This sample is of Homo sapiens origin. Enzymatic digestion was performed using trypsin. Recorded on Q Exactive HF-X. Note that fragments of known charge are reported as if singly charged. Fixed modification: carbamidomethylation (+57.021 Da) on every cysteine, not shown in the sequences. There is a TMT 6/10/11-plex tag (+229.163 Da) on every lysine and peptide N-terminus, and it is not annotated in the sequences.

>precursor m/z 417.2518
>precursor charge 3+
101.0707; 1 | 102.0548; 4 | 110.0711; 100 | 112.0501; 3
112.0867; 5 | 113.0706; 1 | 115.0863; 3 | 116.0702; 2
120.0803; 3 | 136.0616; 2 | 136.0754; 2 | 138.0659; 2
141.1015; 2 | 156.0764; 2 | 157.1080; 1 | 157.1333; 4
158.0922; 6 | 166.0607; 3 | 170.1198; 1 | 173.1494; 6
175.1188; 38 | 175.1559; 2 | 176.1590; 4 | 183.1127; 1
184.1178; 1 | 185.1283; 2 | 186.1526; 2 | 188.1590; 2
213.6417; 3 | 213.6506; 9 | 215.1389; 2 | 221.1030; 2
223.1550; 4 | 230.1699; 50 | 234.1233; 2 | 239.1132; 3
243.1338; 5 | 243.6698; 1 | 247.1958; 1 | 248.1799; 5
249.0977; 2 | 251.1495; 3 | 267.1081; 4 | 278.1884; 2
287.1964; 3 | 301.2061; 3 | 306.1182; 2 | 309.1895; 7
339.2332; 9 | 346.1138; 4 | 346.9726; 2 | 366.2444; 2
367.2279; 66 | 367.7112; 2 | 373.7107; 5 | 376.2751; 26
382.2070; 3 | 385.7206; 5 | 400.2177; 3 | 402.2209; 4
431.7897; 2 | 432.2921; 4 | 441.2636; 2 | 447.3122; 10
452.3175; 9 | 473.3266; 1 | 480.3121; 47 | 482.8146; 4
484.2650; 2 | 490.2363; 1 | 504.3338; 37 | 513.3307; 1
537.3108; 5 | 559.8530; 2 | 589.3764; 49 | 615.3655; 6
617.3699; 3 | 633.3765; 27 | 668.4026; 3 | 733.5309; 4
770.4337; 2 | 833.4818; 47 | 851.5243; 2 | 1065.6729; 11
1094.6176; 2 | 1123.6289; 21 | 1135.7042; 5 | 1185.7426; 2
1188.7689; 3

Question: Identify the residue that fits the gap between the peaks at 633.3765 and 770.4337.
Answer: The observed gap, 137.0572, agrees with the residue mass of histidine (H), 137.0589.

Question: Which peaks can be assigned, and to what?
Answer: y1 = 376.2751, y2 = 447.3122, y3 = 504.3338, y4 = 633.3765, y5 = 770.4337, y5++ = 385.7206, b1 = 367.2279, b1++ = 184.1178, b2 = 480.3121, b3 = 617.3699, b3++ = 309.1895, b4++ = 373.7107, b5++ = 402.2209, y4-H2O = 615.3655, a1 = 339.2332, a2 = 452.3175, a3 = 589.3764, int LH-CO = 223.1550, int HE-CO = 239.1132, int HE-H2O = 249.0977, int LH = 251.1495, int HE = 267.1081, imm E = 102.0548, imm H = 110.0711, tag ion = 230.1699

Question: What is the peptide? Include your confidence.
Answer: HLHEGAK - 98%

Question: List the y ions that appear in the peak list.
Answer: y1, y2, y3, y4 and y5.